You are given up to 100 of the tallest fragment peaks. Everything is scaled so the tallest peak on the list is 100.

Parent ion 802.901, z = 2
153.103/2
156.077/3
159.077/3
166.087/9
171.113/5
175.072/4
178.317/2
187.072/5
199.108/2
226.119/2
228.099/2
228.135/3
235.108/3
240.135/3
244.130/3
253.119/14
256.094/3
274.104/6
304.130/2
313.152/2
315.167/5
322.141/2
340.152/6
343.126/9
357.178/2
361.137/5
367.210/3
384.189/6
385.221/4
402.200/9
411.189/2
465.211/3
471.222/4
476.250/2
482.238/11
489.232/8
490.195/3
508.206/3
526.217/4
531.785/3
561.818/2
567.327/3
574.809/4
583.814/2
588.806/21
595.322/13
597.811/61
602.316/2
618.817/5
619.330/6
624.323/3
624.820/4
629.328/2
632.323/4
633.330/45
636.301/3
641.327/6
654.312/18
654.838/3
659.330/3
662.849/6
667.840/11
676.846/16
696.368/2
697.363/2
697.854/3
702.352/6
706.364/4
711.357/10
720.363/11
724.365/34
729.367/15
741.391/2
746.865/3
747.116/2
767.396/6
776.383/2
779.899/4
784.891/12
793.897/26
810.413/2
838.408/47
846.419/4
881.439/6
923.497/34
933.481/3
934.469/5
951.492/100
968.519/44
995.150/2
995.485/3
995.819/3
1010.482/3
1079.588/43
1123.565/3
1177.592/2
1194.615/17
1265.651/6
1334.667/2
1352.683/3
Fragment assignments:
mz,ion
166.09,y1 +F
253.12,y2 +S
340.15,y3 +S
411.19,y4 +A
526.22,y5 +D
654.31,y6 +K
767.40,y7 +L
881.44,y8 +N
1010.48,y9 +E
1123.57,y10 +I
697.85,y12++ +RD
367.21,b3 +[Gln->pyro-Glu]-QVR
482.24,b4 +D
595.32,b5 +I
724.37,b6 +E
838.41,b7 +N
951.49,b8 +L
476.25,b8++
1079.59,b9 +K
1194.62,b10 +D
597.81,b10++
1265.65,b11 +A
633.33,b11++
1352.68,b12 +S
676.85,b12++
720.36,b13++ +S
235.11,y2-H2O
322.14,y3-H2O
508.21,y5-H2O
636.30,y6-H2O
465.21,b4-NH3
933.48,b8-H2O
934.47,b8-NH3
531.79,b9-NH3++
1177.59,b10-NH3
588.81,b10-H2O++
624.32,b11-H2O++
624.82,b11-NH3++
1334.67,b12-H2O
667.84,b12-H2O++
711.36,b13-H2O++
567.33,a5
696.37,a6
810.41,a7
923.50,a8
793.90,precursor-H2O++
159.08,internal AS
175.07,internal SS
187.07,internal DA
228.14,internal NL
244.13,internal KD
256.09,internal DAS-H2O
274.10,internal DAS
315.17,internal KDA
357.18,internal IEN
361.14,internal DASS
385.22,internal RDI
402.20,internal KDAS
Shortlist:
1) [Gln->pyro-Glu]-QVRDIENLKDASSF (confident, 99%)
Chemical formula: C69H109N19O25
Calculated monoisotopic mass: 1603.7842 Da
Intensity explained: 77%
Protein: Amino acid transporter heavy chain SLC3A2 (SLC3A2, P08195)
Protein positions: 346-359
Residues the ladder does not order: Q1-V2

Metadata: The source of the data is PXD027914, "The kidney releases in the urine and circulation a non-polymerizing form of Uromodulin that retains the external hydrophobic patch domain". The sample under study is from Homo sapiens. Immunoprecipitation with anti-THP+EHP antibody; urea denaturation, TCEP reduction, chloroacetamide alkylation, PNGase F deglycosylation, trypsin/LysC or chymotrypsin digestion, C18 cleanup; Orbitrap Fusion Lumos (CID or EThcD) or Exploris 480 with FAIMS. Sample conditions: method: Orbitrap Fusion Lumos, chymotrypsin digest, EThcD. The digestion used chymotrypsin. Fragmentation mode: HCD.